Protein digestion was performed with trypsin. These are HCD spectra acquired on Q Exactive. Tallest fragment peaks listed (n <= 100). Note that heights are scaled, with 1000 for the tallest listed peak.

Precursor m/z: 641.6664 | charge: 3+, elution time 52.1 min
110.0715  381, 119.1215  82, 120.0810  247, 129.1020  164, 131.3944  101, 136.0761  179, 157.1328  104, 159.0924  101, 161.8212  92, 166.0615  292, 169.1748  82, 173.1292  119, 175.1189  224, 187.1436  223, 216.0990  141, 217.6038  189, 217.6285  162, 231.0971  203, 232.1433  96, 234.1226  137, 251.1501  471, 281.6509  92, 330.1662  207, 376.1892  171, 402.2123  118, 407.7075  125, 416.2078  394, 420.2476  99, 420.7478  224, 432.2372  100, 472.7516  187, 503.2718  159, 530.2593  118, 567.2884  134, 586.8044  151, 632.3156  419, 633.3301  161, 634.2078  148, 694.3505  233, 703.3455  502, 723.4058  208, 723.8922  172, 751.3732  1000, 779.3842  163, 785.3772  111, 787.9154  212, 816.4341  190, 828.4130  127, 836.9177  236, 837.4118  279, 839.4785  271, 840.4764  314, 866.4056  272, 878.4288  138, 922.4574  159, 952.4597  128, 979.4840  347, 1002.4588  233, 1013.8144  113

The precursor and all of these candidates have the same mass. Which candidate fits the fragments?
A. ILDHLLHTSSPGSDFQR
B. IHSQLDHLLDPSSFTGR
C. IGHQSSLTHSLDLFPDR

Choice B, IHSQLDHLLDPSSFTGR. Totals of matched b and y ions: 1 for A, 13 for B and 1 for C.

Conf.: almost certain, 99%
Ions assigned: 751.3732 = y7, 251.1501 = b2, 416.2078 = b7²⁺, 110.0715 = immonium H, 979.4840 = y9, 837.4118 = b15-H2O²⁺, 866.4056 = y8, 120.0810 = immonium F, 836.9177 = y15²⁺, 694.3505 = b6, 175.1189 = y1, 472.7516 = b8²⁺, 376.1892 = y7²⁺, 586.8044 = b10²⁺, 216.0990 = internal SQ, 567.2884 = y5, 828.4130 = y15-NH3²⁺, 232.1433 = y2, 281.6509 = b5-NH3²⁺